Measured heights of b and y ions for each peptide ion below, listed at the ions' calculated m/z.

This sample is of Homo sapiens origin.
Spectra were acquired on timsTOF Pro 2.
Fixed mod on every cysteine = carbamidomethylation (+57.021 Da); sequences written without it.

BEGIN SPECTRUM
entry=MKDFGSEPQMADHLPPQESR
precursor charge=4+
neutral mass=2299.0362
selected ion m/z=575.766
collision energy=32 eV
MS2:
308.6561 74.3 = y5++
333.6494 100.0 = b6++
357.1825 71.3 = y6++
375.1697 37.7 = b3
391.1936 97.8 = y3
398.1707 64.9 = b7++
519.2521 35.1 = y4
522.2381 32.8 = b4
575.2860 62.0 = y10++
579.2595 49.2 = b5
616.3049 63.4 = y5
666.2916 25.0 = b6
704.8355 10.1 = y12++
713.3577 82.5 = y6
753.3619 65.3 = y13++
794.3502 23.1 = b14++
795.3342 84.7 = b7
826.4418 38.1 = y7
842.8765 56.0 = b15++
963.5007 43.7 = y8
1020.4455 20.2 = b9
1078.5276 22.0 = y9
1149.5647 33.6 = y10
END SPECTRUM

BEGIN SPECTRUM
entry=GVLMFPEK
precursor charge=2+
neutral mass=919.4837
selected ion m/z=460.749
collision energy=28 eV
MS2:
270.1812 67.1 = b3
373.2082 90.3 = y3
520.2766 94.8 = y4
651.3171 65.2 = y5
764.4011 100.0 = y6
END SPECTRUM

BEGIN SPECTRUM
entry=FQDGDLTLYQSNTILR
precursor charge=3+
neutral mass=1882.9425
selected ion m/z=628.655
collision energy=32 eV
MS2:
276.1343 35.4 = b2
288.2030 41.1 = y2
401.2871 55.2 = y3
416.2378 41.1 = y7++
497.7694 45.7 = y8++
502.3347 21.1 = y4
563.2096 47.0 = b5
604.8353 40.7 = y10++
616.3777 47.9 = y5
676.2937 36.4 = b6
703.4097 100.0 = y6
777.3414 39.6 = b7
831.4683 76.8 = y7
890.4254 55.7 = b8
994.5316 63.2 = y8
1107.6157 19.5 = y9
1181.5474 9.5 = b10
1208.6633 16.4 = y10
END SPECTRUM

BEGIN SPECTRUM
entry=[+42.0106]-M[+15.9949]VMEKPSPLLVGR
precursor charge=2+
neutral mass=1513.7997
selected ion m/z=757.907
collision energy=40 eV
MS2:
289.1216 51.1 = b2
420.1621 58.6 = b3
444.2929 71.4 = y4
549.2047 65.0 = b4
654.4297 38.7 = y6
741.4617 100.0 = y7
838.5145 63.1 = y8
966.6095 48.9 = y9
1095.6521 19.5 = y10
1226.6925 20.7 = y11
END SPECTRUM

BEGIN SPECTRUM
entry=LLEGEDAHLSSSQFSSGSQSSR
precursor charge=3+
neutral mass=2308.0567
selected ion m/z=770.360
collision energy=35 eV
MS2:
227.1754 9.6 = b2
349.1830 11.5 = y3
354.6672 10.5 = y7++
356.2180 9.5 = b3
398.1832 9.2 = y8++
413.2395 14.4 = b4
471.7174 8.1 = y9++
477.2416 22.0 = y4
489.7482 8.8 = b9++
533.2642 6.4 = b10++
535.7467 20.6 = y10++
542.2820 10.6 = b5
564.2736 34.3 = y5
576.7802 11.0 = b11++
579.2627 9.0 = y11++
620.2962 5.8 = b12++
621.2951 58.8 = y6
622.7787 9.9 = y12++
657.3090 4.8 = b6
666.2947 7.7 = y13++
684.3255 32.2 = b13++
708.3271 100.0 = y7
722.8368 7.4 = y14++
728.3461 6.7 = b7
757.8597 12.9 = b14++
791.3662 8.7 = y15++
795.3591 83.0 = y8
801.3757 14.4 = b15++
826.8848 14.7 = y16++
844.8917 9.1 = b16++
865.4050 9.9 = b8
873.4025 11.5 = b17++
884.3983 12.3 = y17++
916.9185 9.2 = b18++
942.4276 36.6 = y9
948.9196 6.6 = y18++
977.4303 43.7 = y19++
978.4891 6.4 = b9
980.9478 5.2 = b19++
1024.4637 7.7 = b20++
1041.9515 67.1 = y20++
1065.5211 3.3 = b10
1070.4861 3.5 = y10
1098.4937 14.1 = y21++
1152.5531 8.7 = b11
1157.5182 5.6 = y11
1239.5852 6.5 = b12
1244.5502 4.4 = y12
1331.5822 9.1 = y13
1367.6438 6.2 = b13
1581.7252 2.6 = y15
END SPECTRUM

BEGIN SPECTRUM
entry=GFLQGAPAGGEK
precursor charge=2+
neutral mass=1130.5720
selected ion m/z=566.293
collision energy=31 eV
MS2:
205.0972 16.5 = b2
318.1812 19.0 = b3
333.1768 16.7 = y3
390.1983 16.3 = y4
446.2398 29.9 = b4
461.2354 12.8 = y5
558.2882 40.9 = y6
629.3253 19.7 = y7
686.3468 100.0 = y8
814.4053 44.8 = y9
927.4894 16.5 = y10
END SPECTRUM

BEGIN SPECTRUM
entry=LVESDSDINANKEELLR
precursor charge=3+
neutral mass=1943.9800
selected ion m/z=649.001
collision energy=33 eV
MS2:
288.2030 57.4 = y2
342.2024 32.9 = b3
486.7773 91.2 = y8++
530.3297 28.2 = y4
543.7988 88.9 = y9++
600.3408 76.9 = y10++
659.3723 52.3 = y5
701.3702 100.0 = y12++
802.3997 72.2 = y14++
829.3994 15.3 = b15++
866.9210 54.6 = y15++
901.5101 69.0 = y7
916.4553 75.0 = y16++
972.5472 45.8 = y8
1086.5902 62.5 = y9
END SPECTRUM

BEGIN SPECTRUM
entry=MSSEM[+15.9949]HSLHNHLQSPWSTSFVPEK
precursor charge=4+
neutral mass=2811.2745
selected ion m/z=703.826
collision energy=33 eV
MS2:
276.1554 60.7 = y2
373.2082 56.6 = y3
472.2766 62.4 = y4
589.2980 100.0 = y10++
619.3450 36.9 = y5
654.2664 53.6 = b11++
706.3770 57.3 = y6
710.8085 29.2 = b12++
774.8378 56.6 = b13++
807.4247 33.2 = y7
818.3538 38.3 = b14++
821.9149 29.2 = y14++
894.4567 43.0 = y8
959.9198 49.1 = b16++
1056.4237 39.3 = b9
1080.5360 35.3 = y9
1177.5887 34.6 = y10
END SPECTRUM

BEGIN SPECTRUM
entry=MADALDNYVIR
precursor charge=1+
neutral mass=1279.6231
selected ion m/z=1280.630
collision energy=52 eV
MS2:
617.2599 39.7 = b6
664.3777 37.9 = y5
892.4887 43.8 = y7
963.5258 100.0 = y8
993.4346 47.0 = b9
END SPECTRUM

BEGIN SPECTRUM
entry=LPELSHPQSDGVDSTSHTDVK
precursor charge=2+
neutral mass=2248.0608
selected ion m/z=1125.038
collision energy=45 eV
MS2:
453.2708 100.0 = b4
540.3028 81.9 = b5
599.3148 62.2 = y5
774.4145 40.7 = b7
874.4265 44.1 = y8
1104.5320 52.0 = b10
1572.7136 78.5 = y15
END SPECTRUM